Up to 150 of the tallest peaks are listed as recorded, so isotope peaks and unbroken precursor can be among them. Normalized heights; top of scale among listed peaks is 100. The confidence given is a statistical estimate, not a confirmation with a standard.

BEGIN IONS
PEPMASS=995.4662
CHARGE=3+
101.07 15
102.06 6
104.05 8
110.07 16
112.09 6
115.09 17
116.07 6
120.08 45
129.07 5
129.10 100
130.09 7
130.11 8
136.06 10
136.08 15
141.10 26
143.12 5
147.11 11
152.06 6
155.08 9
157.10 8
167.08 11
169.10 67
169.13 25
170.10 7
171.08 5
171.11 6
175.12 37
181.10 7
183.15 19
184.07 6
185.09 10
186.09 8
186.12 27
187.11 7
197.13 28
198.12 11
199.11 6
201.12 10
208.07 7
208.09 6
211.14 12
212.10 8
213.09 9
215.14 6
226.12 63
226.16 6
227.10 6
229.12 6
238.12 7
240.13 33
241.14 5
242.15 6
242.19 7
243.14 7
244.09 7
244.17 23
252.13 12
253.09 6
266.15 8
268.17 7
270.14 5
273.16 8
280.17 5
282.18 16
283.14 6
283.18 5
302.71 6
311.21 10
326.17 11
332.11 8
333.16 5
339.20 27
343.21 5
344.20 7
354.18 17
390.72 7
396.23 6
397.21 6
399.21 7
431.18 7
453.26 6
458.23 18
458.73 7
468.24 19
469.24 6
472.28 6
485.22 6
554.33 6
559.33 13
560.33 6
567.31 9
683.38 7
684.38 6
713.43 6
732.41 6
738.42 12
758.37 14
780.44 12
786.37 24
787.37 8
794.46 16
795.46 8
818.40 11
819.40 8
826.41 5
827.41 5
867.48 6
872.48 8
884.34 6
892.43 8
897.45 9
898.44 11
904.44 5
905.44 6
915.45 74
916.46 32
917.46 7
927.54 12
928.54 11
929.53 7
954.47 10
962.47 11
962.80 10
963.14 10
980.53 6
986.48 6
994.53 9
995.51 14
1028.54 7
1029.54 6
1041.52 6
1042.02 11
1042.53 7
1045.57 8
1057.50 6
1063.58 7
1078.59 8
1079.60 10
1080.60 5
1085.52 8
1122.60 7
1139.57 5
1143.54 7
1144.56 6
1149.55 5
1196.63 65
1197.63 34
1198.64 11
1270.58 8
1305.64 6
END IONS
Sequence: GRGGAS(+79.97)GGGFPAMGQFSGKPALPPGTTSAER picked at isotope +1 0.85
Formula: C124H196N39O43PS | Theoretical neutral mass: 2982.3808 Da | Explained intensity: 31% | Bonds covered: 7 of 30 | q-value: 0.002 | Protein match: MIF4G domain-containing protein (NCU07868, U9WGE0) | Residues: 988-1018 | Organism: Neurospora crassa | Measured neutral mass: 2983.377 Da (M+1 peak) | Stretches of unproven order: G1-A5, S6-F10, P11-K19, P20-A21, P24-E30
Ions assigned: 915.45 (y9); 1196.63 (y12); 120.08 (immonium F); 175.12 (y1); 1197.63 (y12 isotope); 916.46 (y9 isotope); 786.37 (b10-H3PO4); 458.23 (y9(2+)); 282.18 (internal-PAL); 101.07 (immonium Q); 252.13 (internal-PPG); 818.40 (y8); 1198.64 (y12 2nd isotope); 962.47 (prec-H3PO4(3+)); 1042.02 (y21-NH3(2+)); 954.47 (b12-H3PO4); 962.80 (prec-H3PO4(3+) isotope); 963.14 (prec-H3PO4(3+) 2nd isotope); 897.45 (y9-H2O); 186.09 (internal-GGA); 787.37 (b10-H3PO4 isotope); 104.05 (immonium M); 819.40 (y8 isotope); 273.16 (internal-SGK); 1270.58 (b15-H3PO4); 1028.54 (y10); 399.21 (b5); 1042.53 (y21-NH3(2+) isotope); 458.73 (y9(2+) isotope); 917.46 (y9 2nd isotope); 102.06 (immonium E); 884.34 (b10); 112.09 (immonium R-NH3); 1041.52 (y21-H2O(2+)); 1029.54 (y10 isotope); 333.16 (internal-GQF)

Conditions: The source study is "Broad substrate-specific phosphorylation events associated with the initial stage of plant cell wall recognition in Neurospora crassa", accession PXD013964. Derived from Neurospora crassa. The sample: strain: FGSC 2489; genotype: wild type; medium: Vogel's salts, pre-grown on 2% sucrose; treatment: D-xylose; dose: 2 mM; time: 2 minute; extract: IMAC phosphopeptide enrichment. Proteins were proteolysed with trypsin. The spectra were recorded on Q Exactive.